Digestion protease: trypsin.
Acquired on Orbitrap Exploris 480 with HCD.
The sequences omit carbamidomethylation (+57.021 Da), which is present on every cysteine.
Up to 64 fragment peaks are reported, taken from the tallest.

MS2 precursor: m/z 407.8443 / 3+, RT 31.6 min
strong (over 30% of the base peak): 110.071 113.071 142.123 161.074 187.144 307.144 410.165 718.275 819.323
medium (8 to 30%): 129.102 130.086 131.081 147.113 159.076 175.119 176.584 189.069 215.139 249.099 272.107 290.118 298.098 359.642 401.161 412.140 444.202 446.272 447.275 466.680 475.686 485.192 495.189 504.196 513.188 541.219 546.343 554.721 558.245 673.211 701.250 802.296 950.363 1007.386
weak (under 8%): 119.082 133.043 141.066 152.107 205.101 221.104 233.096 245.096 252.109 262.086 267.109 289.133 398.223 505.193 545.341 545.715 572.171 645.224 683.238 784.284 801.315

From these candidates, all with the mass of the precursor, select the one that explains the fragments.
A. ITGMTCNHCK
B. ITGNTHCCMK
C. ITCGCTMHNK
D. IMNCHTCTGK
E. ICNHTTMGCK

ITGMTCNHCK, option A. The b and y ion matches total 14 for A, 7 for B, 6 for C, 2 for D and 3 for E.

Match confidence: very strong
Peaks accounted for: 110.071 = immonium H | 129.102 = y1-H2O | 130.086 = y1-NH3 | 131.081 = internal TG-CO | 133.043 = immonium C(cam) | 141.066 = internal TG-H2O | 147.113 = y1 | 159.076 = internal TG | 161.074 = internal GM-CO | 187.144 = a2 | 189.069 = internal GM | 205.101 = internal MT-CO | 215.139 = b2 | 233.096 = internal MT | 252.109 = internal NH | 262.086 = internal TC | 289.133 = y2-H2O | 290.118 = y2-NH3 | 298.098 = internal HC | 307.144 = y2 | 359.642 = y5²⁺ | 401.161 = y6-H2O²⁺ | 410.165 = y6²⁺ | 412.140 = internal CNH | 444.202 = y3 | 466.680 = y7-H2O²⁺ | 475.686 = y7²⁺ | 495.189 = y8-H2O²⁺ | 504.196 = y8²⁺ | 513.188 = internal TCNH | 541.219 = y4-NH3 | 545.715 = y9-H2O²⁺ | 554.721 = y9²⁺ | 558.245 = y4 | 572.171 = internal CNHC | 701.250 = y5-NH3 | 718.275 = y5 | 801.315 = y6-H2O | 802.296 = y6-NH3 | 819.323 = y6 | 950.363 = y7 | 1007.386 = y8